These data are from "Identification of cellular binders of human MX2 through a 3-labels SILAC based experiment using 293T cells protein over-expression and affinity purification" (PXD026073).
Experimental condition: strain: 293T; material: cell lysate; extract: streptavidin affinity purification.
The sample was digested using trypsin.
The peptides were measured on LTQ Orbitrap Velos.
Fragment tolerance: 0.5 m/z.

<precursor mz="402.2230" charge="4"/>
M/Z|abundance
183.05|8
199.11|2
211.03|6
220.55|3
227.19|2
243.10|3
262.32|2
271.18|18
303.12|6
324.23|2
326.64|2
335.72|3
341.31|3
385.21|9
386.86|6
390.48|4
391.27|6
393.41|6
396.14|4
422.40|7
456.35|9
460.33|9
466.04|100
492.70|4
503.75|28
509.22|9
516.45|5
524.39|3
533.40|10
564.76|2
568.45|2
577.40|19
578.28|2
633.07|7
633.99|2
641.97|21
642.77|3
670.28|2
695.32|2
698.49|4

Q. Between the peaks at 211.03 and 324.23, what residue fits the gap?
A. That is a gap of 113.20, so it matches leucine or isoleucine (L/I) (residue mass 113.08).

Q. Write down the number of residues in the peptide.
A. The peptide has 13 residues.

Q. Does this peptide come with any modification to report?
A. No modification to report.

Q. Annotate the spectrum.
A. 303.12 [y2], 271.18 [y4++], 670.28 [y5], 456.35 [y7++], 577.40 [y9++], 385.21 [y9+++], 641.97 [y10++], 698.49 [y11++], 466.04 [y11+++], 503.75 [y12+++], 211.03 [b2], 324.23 [b3], 695.32 [b6], 533.40 [b9++], 183.05 [a2]

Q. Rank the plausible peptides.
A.
1) PLLENQIKETHQR (prob. 99%)

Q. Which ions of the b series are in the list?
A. b2, b3, b6 and b9.

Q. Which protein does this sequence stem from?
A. Interferon-induced GTP-binding protein Mx1 (MX1, P20591), residues 340 to 352.

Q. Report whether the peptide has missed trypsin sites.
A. 1 missed: after K8.

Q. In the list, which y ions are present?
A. y2, y4, y5, y7, y9, y10, y11 and y12.